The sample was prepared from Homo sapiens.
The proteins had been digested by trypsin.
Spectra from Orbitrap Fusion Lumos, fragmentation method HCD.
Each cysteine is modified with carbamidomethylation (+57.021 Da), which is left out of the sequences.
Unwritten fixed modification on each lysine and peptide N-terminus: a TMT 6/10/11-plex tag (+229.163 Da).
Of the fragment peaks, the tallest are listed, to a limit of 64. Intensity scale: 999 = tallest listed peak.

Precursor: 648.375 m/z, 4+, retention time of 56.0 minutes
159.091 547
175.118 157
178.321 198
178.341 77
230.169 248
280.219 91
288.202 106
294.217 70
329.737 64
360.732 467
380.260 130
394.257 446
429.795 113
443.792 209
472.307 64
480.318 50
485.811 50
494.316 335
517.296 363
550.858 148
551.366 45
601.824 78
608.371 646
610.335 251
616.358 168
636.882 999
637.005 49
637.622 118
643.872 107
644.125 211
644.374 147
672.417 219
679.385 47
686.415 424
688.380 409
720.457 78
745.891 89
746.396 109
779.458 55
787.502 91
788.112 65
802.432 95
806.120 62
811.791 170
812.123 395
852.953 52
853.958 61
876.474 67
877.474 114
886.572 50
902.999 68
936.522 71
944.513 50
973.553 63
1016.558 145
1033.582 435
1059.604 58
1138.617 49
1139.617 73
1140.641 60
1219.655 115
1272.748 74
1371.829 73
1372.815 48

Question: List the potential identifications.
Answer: KAEVTLDGVWPTDKTSR (99%)

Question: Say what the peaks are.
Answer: y1 (175.118), y4 (720.457), y4²⁺ (360.732), y6 (936.522), y7 (1033.582), y7²⁺ (517.296), y8 (1219.655), y8²⁺ (610.335), y10²⁺ (688.380), y11²⁺ (745.891), y12²⁺ (802.432), y13²⁺ (852.953), b1²⁺ (294.217), b2²⁺ (329.737), b3 (787.502), b3²⁺ (394.257), b4 (886.572), b4²⁺ (443.792), b5²⁺ (494.316), b6²⁺ (550.858), b7²⁺ (608.371), b8 (1272.748), b8²⁺ (636.882), b9 (1371.829), b9²⁺ (686.415), b10²⁺ (779.458), b16³⁺ (806.120), y7-NH3 (1016.558), y8-NH3²⁺ (601.824), prec-H2O⁴⁺ (643.872), prec-NH3⁴⁺ (644.125), W immonium (159.091), intact tag (230.169), prec-NH3⁴⁺ iso1 (644.374), y11²⁺ iso1 (746.396)

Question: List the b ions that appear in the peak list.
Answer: b1, b2, b3, b4, b5, b6, b7, b8, b9, b10 and b16.

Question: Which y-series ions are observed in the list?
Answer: y1, y4, y6, y7, y8, y10, y11, y12 and y13.

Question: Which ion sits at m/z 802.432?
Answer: The peak at m/z 802.432 belongs to y12²⁺, i.e. the last 12 residues (LDGVWPTDKTSR), charge 2+.